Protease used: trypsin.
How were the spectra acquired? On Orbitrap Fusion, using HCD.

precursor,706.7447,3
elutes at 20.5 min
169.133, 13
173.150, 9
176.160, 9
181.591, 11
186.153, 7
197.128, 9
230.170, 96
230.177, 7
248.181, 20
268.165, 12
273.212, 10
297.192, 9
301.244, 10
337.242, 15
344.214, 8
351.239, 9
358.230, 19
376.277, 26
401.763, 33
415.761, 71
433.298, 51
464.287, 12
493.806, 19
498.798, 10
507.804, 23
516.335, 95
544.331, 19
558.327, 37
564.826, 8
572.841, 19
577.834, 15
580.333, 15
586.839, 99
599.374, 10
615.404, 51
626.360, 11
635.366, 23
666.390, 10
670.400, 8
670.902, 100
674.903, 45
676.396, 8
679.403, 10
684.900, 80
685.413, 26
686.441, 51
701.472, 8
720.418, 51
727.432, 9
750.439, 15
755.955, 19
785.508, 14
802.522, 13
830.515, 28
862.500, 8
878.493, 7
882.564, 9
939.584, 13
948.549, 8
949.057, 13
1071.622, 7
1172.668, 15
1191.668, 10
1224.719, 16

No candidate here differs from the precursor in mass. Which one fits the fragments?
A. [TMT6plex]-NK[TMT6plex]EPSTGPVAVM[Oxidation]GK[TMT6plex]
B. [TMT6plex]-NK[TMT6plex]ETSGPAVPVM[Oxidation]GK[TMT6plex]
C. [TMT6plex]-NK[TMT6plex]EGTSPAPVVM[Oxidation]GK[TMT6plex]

[TMT6plex]-NK[TMT6plex]EPSTGPVAVM[Oxidation]GK[TMT6plex], choice A. b and y ions matched in the spectrum: 19 for A, 12 for B and 12 for C.

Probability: 0.99
Ion assignments:
| m/z | ion |
|---|---|
| 376.277 | y(1) |
| 433.298 | y(2) |
| 580.333 | y(3) |
| 679.403 | y(4) |
| 750.439 | y(5) |
| 1191.668 | y(10) |
| 344.214 | b(1) |
| 701.472 | b(2) |
| 351.239 | b(2)++ |
| 830.515 | b(3) |
| 415.761 | b(3)++ |
| 464.287 | b(4)++ |
| 507.804 | b(5)++ |
| 558.327 | b(6)++ |
| 1172.668 | b(7) |
| 586.839 | b(7)++ |
| 635.366 | b(8)++ |
| 684.900 | b(9)++ |
| 720.418 | b(10)++ |
| 516.335 | y(3)-CH4SO |
| 615.404 | y(4)-CH4SO |
| 686.441 | y(5)-CH4SO |
| 785.508 | y(6)-CH4SO |
| 882.564 | y(7)-CH4SO |
| 939.584 | y(8)-CH4SO |
| 1224.719 | y(11)-CH4SO |
| 498.798 | b(5)-H2O++ |
| 577.834 | b(7)-H2O++ |
| 626.360 | b(8)-H2O++ |
| 802.522 | a(3) |
| 685.413 | precursor-CH4SO+++ |
| 169.133 | internal PV-CO |
| 197.128 | internal PV |
| 268.165 | internal PVA |
| 230.170 | cleaved tag |